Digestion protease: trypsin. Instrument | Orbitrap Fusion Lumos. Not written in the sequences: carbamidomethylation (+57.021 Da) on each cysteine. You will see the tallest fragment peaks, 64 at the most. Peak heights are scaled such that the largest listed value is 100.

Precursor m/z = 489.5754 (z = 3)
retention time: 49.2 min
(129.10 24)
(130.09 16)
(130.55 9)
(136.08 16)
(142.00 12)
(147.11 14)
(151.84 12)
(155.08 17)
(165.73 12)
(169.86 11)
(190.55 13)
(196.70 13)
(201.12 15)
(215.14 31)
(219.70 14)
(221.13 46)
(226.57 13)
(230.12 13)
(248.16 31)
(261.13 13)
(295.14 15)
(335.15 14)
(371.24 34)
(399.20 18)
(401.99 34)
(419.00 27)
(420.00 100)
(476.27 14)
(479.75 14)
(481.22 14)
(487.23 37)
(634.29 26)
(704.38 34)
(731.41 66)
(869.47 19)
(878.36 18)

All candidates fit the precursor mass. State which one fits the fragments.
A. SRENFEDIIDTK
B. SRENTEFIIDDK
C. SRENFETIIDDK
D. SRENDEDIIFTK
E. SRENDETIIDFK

A, peptide SRENFEDIIDTK.

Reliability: 99%
Fragment matches: 129.10 y1-H2O, 130.09 y1-NH3, 147.11 y1, 248.16 y2, 476.27 y4, 487.23 b4, 634.29 b5, 704.38 y6, 878.36 b7